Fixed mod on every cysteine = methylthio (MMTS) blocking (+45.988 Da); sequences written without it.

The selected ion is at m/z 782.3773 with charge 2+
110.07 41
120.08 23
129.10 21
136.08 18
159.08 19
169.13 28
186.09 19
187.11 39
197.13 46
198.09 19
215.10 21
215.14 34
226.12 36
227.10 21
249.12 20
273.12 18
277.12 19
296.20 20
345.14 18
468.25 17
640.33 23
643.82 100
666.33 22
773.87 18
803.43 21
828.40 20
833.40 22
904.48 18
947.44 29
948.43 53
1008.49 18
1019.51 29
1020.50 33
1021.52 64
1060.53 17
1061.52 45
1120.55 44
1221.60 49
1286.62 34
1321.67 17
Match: DVQTTDTSIEELGR [90%]
PTMs: none | Formula: C63H106N18O28 | Matched intensity: 25% | Bonds covered: 6 of 13 | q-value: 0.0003 | Species: Rattus norvegicus
Explained peaks: 1221.60 -> y11+; 1120.55 -> y10+; 187.11 -> a2+; 1020.50 -> y9+ isotope; 1019.51 -> y9+; 666.33 -> y12-H2O++; 803.43 -> y7+; 215.10 -> b2+; 904.48 -> y8+; 773.87 -> prec-NH3++

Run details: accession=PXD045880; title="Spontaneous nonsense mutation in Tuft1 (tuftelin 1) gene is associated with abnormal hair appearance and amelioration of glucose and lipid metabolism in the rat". Source species: Rattus norvegicus. Recorded for this sample: strain: BXH6 recombinant inbred; material: liver; genotype: wild type. Digestion was done with trypsin. Fragmentation was carried out by HCD, with Orbitrap Exploris 480 as the instrument.